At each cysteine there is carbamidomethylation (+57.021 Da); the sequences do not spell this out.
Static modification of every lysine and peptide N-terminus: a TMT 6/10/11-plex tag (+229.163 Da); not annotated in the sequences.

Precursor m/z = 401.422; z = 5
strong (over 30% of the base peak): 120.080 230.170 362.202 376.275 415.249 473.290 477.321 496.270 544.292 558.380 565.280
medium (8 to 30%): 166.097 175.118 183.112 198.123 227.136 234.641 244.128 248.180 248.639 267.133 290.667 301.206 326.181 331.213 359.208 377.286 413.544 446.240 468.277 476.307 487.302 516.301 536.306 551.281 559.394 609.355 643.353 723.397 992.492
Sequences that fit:
- EHLNPN[Deamidated]GHHFLTK [95%]
Chemical formula: C85[13C]8H141N23[15N]2O24
Calculated mass: 2002.0790 Da
Share of listed intensity explained: 46%
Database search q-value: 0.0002
Source protein: Structure-specific endonuclease subunit MUS81 (MUS81, Q96NY9)
Protein positions: 148-160
Observed mass: 2002.074 Da
Fragment assignments: y1 = 376.28, y2 = 477.32, b1 = 359.21, b2 = 496.27, b2++ = 248.64, b3 = 609.36, b4 = 723.40, b4++ = 362.20, b7 = 992.49, b8++ = 565.28, a1 = 331.21, a2 = 468.28, immonium F = 120.08, tag ion = 230.17

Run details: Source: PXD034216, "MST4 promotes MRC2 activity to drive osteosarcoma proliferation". Sample: Homo sapiens. Cleaved with trypsin. For these measurements the instrument was Orbitrap Fusion and fragmentation was done by HCD.